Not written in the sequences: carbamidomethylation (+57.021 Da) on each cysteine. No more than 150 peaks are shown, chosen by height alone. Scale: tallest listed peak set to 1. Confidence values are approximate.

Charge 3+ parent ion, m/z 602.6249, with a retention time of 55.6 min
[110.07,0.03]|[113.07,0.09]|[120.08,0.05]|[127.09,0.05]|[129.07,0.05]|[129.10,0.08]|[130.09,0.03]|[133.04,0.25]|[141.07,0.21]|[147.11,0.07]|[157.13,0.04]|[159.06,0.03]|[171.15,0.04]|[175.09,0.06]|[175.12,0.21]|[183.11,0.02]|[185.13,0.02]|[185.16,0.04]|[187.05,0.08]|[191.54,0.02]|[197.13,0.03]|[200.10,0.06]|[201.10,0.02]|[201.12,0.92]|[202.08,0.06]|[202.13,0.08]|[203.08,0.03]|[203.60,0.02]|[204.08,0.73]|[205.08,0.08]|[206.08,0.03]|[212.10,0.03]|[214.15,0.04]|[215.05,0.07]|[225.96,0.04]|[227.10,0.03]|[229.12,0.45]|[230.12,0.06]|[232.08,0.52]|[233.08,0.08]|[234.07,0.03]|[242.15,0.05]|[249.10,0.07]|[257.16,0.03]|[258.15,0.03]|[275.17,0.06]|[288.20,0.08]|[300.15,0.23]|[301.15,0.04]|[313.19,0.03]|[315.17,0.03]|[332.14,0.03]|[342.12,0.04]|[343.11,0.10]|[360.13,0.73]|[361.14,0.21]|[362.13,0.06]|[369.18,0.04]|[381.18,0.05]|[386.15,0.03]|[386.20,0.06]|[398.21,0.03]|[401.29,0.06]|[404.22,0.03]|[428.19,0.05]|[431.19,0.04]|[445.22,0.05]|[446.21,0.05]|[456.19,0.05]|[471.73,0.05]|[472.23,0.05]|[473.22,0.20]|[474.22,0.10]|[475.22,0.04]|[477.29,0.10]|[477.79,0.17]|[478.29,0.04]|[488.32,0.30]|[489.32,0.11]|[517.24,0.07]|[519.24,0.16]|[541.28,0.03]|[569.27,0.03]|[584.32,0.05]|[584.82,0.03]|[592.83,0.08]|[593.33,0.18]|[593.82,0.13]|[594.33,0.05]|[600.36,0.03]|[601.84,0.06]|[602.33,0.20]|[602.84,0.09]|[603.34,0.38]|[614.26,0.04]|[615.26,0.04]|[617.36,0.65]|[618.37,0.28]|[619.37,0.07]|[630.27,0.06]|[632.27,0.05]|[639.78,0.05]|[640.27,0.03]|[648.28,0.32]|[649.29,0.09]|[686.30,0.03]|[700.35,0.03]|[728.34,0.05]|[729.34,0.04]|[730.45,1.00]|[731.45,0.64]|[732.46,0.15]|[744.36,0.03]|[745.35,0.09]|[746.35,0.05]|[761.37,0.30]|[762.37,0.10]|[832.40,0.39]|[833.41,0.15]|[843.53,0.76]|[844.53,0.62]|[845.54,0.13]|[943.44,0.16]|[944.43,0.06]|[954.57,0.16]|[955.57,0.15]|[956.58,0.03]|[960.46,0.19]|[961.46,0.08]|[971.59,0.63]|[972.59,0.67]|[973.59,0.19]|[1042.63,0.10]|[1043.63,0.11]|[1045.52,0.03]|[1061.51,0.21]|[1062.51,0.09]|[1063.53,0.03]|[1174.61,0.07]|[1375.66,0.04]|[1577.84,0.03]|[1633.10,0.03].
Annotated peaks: 129.10 = y1-H2O | 130.09 = y1-NH3 | 147.11 = y1 | 201.12 = a2 | 202.13 = a2+i | 229.12 = b2 | 257.16 = y2-H2O | 258.15 = y2-NH3 | 275.17 = y2 | 300.15 = b3 | 301.15 = TQA internal | 313.19 = QAI internal | 315.17 = SNL internal | 381.18 = y6^2 | 386.20 = y3-H2O | 404.22 = y3 | 431.19 = b4 | 471.73 = y8-H2O^2 | 472.23 = y8-NH3^2 | 519.24 = y4 | 614.26 = b6-H2O | 630.27 = y5-H2O | 632.27 = b6 | 648.28 = y5 | 649.29 = y5+i | 728.34 = b7-NH3 | 729.34 = b7-NH3+i | 744.36 = y6-NH3 | 745.35 = b7 | 761.37 = y6 | 762.37 = y6+i | 832.40 = y7 | 833.41 = y7+i | 943.44 = y8-NH3 | 960.46 = y8 | 961.46 = y8+i | 1045.52 = b10 | 1061.51 = y9 | 1062.51 = y9+i | 1174.61 = y10 | 1375.66 = y12
Leading candidate: DLAMSNLTQAIEDEQK
Certainty: 99%
Mods: none | Precursor error: +0.9 ppm | Matched intensity: 26% | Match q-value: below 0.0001 | Observed mass: 1804.853 Da | Stretches of unproven order: D1-L2, S5-N6
Likely co-fragmented peptide: CAQLLESLIR/2 at m/z 601.83, with 175.12 = y1 | 232.08 = b2 | 288.20 = y2 | 360.13 = b3 | 401.29 = y3 | 473.22 = b4 | 488.32 = y4 | 617.36 = y5 | 730.45 = y6 | 843.53 = y7 | 971.59 = y8 | 1042.63 = y9

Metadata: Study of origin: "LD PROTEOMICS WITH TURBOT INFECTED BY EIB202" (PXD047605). The analysed material came from Scophthalmus maximus. Recorded for this sample: material: liver lipid droplets; time: 48 hours post-injection; treatment: PBS injection (control). Proteolysis: trypsin. Instrument and fragmentation method: Q Exactive HF, HCD.